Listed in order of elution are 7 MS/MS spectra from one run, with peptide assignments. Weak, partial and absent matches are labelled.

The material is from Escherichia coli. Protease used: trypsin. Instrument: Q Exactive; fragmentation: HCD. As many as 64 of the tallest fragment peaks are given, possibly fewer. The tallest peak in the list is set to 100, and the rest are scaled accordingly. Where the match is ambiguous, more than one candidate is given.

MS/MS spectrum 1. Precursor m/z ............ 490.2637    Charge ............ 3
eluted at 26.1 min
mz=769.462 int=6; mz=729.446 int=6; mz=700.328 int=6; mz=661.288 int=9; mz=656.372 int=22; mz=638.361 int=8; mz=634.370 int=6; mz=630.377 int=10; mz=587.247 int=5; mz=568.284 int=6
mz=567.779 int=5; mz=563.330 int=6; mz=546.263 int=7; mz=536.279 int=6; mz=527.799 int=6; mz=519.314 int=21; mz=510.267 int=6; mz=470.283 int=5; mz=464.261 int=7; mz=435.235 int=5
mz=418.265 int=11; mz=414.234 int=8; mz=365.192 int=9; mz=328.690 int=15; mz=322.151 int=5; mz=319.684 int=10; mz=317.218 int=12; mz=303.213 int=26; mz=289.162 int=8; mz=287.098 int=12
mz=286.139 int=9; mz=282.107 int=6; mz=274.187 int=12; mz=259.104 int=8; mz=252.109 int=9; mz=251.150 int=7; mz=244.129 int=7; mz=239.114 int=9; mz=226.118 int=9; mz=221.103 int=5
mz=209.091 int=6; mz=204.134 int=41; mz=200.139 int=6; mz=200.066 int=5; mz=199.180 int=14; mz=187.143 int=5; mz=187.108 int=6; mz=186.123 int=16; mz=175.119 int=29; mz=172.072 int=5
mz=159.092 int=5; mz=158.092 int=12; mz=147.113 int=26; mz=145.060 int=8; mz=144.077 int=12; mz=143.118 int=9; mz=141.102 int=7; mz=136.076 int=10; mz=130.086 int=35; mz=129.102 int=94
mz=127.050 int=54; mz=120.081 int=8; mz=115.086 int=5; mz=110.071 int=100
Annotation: 110.07 immonium H, 129.10 y1-H2O, 130.09 y1-NH3, 147.11 y1, 186.12 y2-H2O, 187.11 y2-NH3, 204.13 y2, 317.22 y3, 319.68 y6-H2O 2+, 328.69 y6 2+, 418.27 y4, 470.28 y9 2+, 519.31 y5, 567.78 b10-H2O 2+, 568.28 b10-H2O 2+ 13C, 587.25 b5, 638.36 y6-H2O, 656.37 y6, 700.33 b6, 769.46 y7
Candidate peptides: {"NDK(+58.01)NGIIHTTIGK": "favoured, 70%", "other": "outside chance, 30%"}
Neutral mass: 1467.769 Da

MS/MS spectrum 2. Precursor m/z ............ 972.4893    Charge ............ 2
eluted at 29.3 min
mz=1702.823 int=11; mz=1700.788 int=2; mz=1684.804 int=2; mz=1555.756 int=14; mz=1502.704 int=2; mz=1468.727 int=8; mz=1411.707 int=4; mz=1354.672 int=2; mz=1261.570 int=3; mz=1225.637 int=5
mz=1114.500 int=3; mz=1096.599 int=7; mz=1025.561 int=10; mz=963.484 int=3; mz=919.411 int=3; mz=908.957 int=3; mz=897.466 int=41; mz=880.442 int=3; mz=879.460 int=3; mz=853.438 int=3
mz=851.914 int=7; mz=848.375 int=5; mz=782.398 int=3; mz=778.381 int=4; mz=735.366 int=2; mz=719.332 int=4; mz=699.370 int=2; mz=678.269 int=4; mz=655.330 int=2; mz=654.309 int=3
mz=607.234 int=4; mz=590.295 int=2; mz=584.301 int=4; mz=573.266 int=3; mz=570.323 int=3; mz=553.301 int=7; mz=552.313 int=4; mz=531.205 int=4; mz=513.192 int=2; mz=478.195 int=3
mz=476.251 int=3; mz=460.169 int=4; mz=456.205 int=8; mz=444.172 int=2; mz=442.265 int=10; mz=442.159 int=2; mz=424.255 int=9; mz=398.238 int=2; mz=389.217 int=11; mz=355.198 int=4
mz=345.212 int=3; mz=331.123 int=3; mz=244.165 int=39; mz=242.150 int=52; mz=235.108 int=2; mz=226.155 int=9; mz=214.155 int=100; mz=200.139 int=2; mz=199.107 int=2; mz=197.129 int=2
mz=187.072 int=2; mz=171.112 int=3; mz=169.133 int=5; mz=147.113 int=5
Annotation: 147.11 y1, 171.11 int. PT-CO, 187.07 int. GE, 199.11 int. PT, 214.16 a2, 226.16 y2-H2O, 235.11 int. FS, 242.15 b2, 244.17 y2, 331.12 int. SGGE, 389.22 b3, 456.21 int. PTEQ, 476.25 b4, 590.30 b6, 719.33 b7, 778.38 y15 2+, 848.38 b8, 851.91 y16 2+, 963.48 precursor-H2O 2+, 1096.60 y10, 1225.64 y11, 1354.67 y12, 1411.71 y13, 1468.73 y14, 1555.76 y15, 1684.80 y16-H2O, 1702.82 y16
Candidate peptides: {"(+57.02)-ALFSGGEETKPTEQPAPK": "favoured, 70%", "other": "outside chance, 30%"}
Neutral mass: 1942.964 Da

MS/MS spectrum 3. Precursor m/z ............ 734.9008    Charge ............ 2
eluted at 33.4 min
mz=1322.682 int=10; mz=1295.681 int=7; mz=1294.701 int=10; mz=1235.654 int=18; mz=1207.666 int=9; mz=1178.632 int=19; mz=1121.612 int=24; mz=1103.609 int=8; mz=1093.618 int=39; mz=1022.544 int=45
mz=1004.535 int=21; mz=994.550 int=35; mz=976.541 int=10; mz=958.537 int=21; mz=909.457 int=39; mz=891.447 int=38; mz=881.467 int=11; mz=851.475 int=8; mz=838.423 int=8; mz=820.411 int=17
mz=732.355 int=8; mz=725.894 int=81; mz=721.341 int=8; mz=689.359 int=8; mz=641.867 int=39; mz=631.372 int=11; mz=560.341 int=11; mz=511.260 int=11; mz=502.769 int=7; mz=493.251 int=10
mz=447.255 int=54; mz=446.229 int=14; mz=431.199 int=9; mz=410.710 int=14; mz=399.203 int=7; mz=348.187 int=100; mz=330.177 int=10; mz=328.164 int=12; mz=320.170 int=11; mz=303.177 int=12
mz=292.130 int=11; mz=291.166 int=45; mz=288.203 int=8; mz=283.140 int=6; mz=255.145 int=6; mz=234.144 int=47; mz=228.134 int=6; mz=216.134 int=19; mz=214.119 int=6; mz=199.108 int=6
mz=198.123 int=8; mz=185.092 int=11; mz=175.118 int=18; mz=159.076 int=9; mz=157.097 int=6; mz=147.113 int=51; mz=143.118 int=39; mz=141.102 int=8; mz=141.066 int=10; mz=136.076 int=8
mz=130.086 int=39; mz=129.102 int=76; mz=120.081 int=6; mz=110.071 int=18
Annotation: 129.10 y1-H2O, 130.09 y1-NH3, 147.11 y1, 157.10 int. VG, 159.08 a1, 214.12 int. VGG, 216.13 y2-H2O, 234.14 y2, 291.17 y3, 330.18 y4-H2O, 348.19 y4, 399.20 int. PMVA, 410.71 b7-H2O 2+, 446.23 b8-H2O 2+, 447.26 y5, 493.25 b4-H2O, 502.77 b9-H2O 2+, 511.26 b4, 560.34 y6, 631.37 y7, 641.87 y13 2+, 721.34 b6-H2O, 725.89 precursor-H2O 2+, 820.41 b7-H2O, 838.42 b7, 881.47 a8, 891.45 b8-H2O, 909.46 b8, 958.54 y10, 994.55 a9, 1004.54 b9-H2O, 1022.54 b9, 1093.62 a10, 1103.61 b10-H2O, 1121.61 b10, 1178.63 b11, 1207.67 a12, 1235.65 b12, 1322.68 b13
Candidate peptides: {"(+57.02)-EPARPMVAIVGGSK": "favoured, 75%", "E(+57.02)PARPMVAIVGGSK": "outside chance, 15%"}
Too few site-determining ions to place the modification firmly.
Neutral mass: 1467.787 Da

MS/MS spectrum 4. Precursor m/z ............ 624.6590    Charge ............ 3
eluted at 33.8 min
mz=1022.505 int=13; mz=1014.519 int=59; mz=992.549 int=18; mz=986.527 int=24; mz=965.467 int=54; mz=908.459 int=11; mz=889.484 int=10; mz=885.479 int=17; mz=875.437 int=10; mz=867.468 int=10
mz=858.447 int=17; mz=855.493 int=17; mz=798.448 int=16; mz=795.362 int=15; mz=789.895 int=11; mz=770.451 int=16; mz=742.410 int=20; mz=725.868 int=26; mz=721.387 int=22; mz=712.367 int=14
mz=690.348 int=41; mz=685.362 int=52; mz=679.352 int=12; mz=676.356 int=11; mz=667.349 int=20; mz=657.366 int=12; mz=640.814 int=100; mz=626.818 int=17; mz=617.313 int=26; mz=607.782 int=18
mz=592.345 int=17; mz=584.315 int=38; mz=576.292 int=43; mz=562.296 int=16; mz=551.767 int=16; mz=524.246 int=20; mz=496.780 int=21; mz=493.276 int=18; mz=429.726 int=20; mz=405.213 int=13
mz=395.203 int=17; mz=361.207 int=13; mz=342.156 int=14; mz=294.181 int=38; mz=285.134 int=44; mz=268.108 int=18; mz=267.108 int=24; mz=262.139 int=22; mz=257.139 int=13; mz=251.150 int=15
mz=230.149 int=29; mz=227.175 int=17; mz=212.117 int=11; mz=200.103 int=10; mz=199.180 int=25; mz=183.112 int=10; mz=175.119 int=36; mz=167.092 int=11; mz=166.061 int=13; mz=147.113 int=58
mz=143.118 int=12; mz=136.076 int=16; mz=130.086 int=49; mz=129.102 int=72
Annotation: 129.10 y1-H2O, 130.09 y1-NH3, 147.11 y1, 200.10 int. AQ, 267.11 int. EH, 294.18 y2, 405.21 y3-NH3, 429.73 y7 2+, 493.28 y4, 576.29 b10 2+, 584.32 b5, 592.35 y5, 640.81 b11 2+, 657.37 a6, 667.35 b6-H2O, 685.36 b6, 690.35 b12 2+, 721.39 y6, 725.87 b13 2+, 770.45 a7, 789.90 b14 2+, 798.45 b7, 858.45 y7, 867.47 b8-H2O, 885.48 b8, 986.53 a9, 1014.52 b9
Candidate peptides: {"(+57.02)-RLAGETLSEHEVAQFK": "uncertain, 40%", "RLAGE(+57.02)TLSEHEVAQFK": "outside chance, 10%", "other": "uncertain, 50%"}
Too few site-determining ions to place the modification firmly.
Neutral mass: 1870.955 Da

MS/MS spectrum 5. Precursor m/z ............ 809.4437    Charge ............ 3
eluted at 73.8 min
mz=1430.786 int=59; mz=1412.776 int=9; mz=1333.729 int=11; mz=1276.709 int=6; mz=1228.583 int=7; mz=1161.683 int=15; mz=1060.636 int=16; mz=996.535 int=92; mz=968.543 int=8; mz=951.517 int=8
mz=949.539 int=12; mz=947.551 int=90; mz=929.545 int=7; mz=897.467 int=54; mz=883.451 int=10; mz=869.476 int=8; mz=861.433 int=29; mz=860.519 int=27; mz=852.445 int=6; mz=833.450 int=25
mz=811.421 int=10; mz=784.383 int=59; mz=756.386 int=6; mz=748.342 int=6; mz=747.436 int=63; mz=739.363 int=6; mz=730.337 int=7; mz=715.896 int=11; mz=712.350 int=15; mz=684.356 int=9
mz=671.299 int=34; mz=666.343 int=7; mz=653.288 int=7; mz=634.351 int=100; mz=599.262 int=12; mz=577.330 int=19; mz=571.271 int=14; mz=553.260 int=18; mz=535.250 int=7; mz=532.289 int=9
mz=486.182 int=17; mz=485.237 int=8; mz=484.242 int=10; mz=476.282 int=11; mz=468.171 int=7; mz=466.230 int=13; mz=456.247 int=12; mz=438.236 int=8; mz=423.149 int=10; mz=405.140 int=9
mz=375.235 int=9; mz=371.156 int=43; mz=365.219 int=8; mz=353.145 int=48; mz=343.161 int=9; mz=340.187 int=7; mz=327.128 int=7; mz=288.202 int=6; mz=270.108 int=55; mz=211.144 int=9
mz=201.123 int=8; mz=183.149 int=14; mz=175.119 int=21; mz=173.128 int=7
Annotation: 173.13 int. IS-CO, 175.12 y1, 201.12 int. IS, 270.11 int. PGD, 288.20 y2, 365.22 y7-H2O 2+, 371.16 int. PSDA, 375.24 y3, 476.28 y4, 484.24 int. PGDTI, 485.24 b4, 486.18 int. PSDAD, 571.27 int. PGDTIS, 577.33 y5, 634.35 y6, 653.29 b6-H2O, 671.30 b6, 715.90 y14 2+, 747.44 y7, 756.39 a7, 784.38 b7, 860.52 y8, 869.48 a8, 897.47 b8, 929.55 y9-H2O, 947.55 y9, 968.54 a9, 996.54 b9, 1060.64 y10, 1161.68 y11, 1276.71 y12, 1333.73 y13, 1412.78 y14-H2O, 1430.79 y14
Candidate peptides: {"(+57.02)-KPSDADILVPGDTISLIGTTSLR": "favoured, 70%", "other": "outside chance, 30%"}
Neutral mass: 2425.309 Da

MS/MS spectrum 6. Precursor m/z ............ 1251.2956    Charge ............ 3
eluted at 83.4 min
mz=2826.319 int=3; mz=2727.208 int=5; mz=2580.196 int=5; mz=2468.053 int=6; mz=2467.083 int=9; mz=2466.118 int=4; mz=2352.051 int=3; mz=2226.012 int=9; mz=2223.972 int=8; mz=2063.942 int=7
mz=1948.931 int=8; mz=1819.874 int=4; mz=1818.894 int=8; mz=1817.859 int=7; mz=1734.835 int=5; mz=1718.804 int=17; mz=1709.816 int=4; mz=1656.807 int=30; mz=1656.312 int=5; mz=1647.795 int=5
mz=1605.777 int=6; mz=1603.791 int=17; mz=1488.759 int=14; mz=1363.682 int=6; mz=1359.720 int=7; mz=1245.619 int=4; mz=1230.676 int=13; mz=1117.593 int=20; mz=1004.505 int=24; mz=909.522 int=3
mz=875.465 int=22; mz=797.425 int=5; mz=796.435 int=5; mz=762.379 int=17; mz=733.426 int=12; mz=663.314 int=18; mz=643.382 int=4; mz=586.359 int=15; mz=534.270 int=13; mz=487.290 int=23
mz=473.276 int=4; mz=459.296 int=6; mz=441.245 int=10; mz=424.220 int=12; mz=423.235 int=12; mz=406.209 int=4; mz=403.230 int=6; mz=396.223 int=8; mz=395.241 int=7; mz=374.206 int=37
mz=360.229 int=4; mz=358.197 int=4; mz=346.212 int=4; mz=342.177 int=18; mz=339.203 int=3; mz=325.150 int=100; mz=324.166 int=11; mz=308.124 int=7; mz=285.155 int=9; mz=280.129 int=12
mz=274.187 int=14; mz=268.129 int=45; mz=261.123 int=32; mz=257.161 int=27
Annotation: none made
Candidate peptides: no reliable match
Neutral mass: 3750.865 Da

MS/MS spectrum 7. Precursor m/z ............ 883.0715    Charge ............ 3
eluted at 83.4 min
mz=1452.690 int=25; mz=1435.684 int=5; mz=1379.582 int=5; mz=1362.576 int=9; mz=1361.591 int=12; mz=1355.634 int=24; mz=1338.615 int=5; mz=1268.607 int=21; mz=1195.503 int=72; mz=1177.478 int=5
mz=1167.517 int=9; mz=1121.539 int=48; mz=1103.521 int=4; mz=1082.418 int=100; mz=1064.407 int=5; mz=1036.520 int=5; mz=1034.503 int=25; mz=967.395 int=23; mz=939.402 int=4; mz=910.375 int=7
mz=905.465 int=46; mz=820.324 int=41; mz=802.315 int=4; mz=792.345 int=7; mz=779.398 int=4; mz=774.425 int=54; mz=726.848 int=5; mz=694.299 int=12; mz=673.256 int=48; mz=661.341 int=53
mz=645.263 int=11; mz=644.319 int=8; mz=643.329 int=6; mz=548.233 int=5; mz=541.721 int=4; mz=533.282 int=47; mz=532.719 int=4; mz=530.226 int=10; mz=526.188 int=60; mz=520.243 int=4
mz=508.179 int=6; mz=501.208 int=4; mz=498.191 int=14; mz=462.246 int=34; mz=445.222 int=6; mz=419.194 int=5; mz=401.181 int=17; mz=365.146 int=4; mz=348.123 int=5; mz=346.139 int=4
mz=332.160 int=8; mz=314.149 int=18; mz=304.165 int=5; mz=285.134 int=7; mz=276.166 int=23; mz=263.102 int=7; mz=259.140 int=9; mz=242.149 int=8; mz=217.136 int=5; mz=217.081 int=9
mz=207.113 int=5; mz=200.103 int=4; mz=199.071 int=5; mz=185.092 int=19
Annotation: 185.09 int. PS, 199.07 int. SE-H2O, 200.10 int. QA, 217.08 int. SE, 242.15 int. LQ, 259.14 y2-NH3, 263.10 int. FD, 276.17 y2, 285.13 int. HF, 314.15 int. PSF-H2O, 332.16 int. PSF, 348.12 int. SEM, 419.19 int. PSFS, 445.22 y3-NH3, 462.25 y3, 498.19 a4, 501.21 int. SEHF, 508.18 b4-H2O, 526.19 b4, 533.28 y4, 548.23 int. PSFSE, 643.33 y5-H2O, 644.32 y5-NH3, 645.26 a5, 661.34 y5, 673.26 b5, 726.85 y12 2+, 774.43 y6, 802.32 b6-H2O, 820.32 b6, 905.47 y7, 939.40 a7, 967.40 b7, 1034.50 y8, 1064.41 b8-H2O, 1082.42 b8, 1103.52 y9-H2O, 1121.54 y9, 1195.50 b9, 1268.61 y10, 1338.62 y11-NH3, 1355.63 y11, 1379.58 b11, 1452.69 y12
Candidate peptides: {"(+57.02)-DSEHFFFDLPSFSEMLQAWTR": "uncertain, 50%", "DSEH(+57.02)FFFDLPSFSEMLQAWTR": "outside chance, 20%", "other": "outside chance, 30%"}
Too few site-determining ions to place the modification firmly.
Neutral mass: 2646.193 Da